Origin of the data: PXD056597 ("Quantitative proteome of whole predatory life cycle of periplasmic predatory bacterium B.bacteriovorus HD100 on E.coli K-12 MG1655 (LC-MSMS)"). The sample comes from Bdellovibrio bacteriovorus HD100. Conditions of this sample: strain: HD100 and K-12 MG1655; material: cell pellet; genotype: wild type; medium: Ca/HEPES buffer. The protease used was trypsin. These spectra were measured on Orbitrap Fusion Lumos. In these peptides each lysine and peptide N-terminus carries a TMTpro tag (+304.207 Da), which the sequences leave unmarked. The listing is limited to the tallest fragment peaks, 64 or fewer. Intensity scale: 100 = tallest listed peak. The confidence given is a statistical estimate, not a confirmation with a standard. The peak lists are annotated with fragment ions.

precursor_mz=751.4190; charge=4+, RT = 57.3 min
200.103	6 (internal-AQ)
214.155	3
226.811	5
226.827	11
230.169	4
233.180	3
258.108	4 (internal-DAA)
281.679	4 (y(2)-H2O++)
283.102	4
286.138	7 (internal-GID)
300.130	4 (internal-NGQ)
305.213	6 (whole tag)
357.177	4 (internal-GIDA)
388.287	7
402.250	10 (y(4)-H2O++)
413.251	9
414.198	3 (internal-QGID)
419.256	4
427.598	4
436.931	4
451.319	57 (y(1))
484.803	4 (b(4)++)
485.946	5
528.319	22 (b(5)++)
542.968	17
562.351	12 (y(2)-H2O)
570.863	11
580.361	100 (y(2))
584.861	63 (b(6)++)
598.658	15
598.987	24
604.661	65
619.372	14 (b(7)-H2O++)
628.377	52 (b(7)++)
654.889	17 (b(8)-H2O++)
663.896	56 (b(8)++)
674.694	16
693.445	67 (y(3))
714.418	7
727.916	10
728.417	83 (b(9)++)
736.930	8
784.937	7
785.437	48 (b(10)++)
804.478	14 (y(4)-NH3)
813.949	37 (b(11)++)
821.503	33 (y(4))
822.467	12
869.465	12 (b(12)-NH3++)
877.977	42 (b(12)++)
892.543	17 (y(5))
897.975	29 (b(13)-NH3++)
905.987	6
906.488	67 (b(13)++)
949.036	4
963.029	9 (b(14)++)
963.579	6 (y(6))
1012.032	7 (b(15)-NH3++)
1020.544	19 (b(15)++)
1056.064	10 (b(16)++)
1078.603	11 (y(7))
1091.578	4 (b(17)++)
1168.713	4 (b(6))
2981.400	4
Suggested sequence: KGSSSISAENGQGIDAAQLEK (near certain, 99%)
Modifications: only the fixed ones; Precursor mass error: -1.1 ppm; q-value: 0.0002; Neutral mass: 3001.647 Da; Order not shown by the fragments: K1-S4